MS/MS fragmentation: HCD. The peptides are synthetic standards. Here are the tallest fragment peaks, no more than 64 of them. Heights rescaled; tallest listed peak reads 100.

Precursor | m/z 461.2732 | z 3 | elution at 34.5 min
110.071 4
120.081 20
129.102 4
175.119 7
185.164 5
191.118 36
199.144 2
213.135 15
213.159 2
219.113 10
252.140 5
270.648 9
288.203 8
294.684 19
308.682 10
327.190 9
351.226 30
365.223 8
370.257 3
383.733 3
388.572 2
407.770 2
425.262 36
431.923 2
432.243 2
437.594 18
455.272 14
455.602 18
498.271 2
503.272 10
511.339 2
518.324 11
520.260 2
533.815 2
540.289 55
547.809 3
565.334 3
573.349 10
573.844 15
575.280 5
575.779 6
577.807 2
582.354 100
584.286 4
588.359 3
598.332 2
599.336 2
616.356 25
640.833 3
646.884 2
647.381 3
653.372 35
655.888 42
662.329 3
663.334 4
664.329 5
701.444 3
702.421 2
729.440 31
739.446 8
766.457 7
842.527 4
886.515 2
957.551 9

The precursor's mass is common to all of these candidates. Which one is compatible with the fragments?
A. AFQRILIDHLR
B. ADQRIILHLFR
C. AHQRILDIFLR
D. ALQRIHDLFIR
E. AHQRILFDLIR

AFQRILIDHLR, candidate A.

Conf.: confident
Interpreted peaks: y(9)^2 at 582.354 | y(4) at 540.289 | y(10)^2 at 655.888 | y(3) at 425.262 | a(2) at 191.118 | y(5) at 653.372 | b(6) at 729.440 | b(5) at 616.356 | immonium F at 120.081 | y(10)^3 at 437.594 | prec-NH3^3 at 455.602 | y(3)^2 at 213.135 | y(9)-NH3^2 at 573.844 | prec-H2O^3 at 455.272 | y(8)^2 at 518.324 | b(4) at 503.272 | b(5)^2 at 308.682 | b(2) at 219.113 | y(9)-H2O^2 at 573.349 | y(5)^2 at 327.190 | b(8) at 957.551 | y(4)^2 at 270.648 | b(6)^2 at 365.223 | y(2) at 288.203 | y(6) at 766.457 | y(1) at 175.119 | b(4)^2 at 252.140 | immonium H at 110.071 | b(7) at 842.527 | y(6)^2 at 383.733 | a(6) at 701.444 | y(10)-NH3^2 at 647.381 | b(9)^2 at 547.809 | a(5) at 588.359 | y(10)-H2O^2 at 646.884 | y(9)^3 at 388.572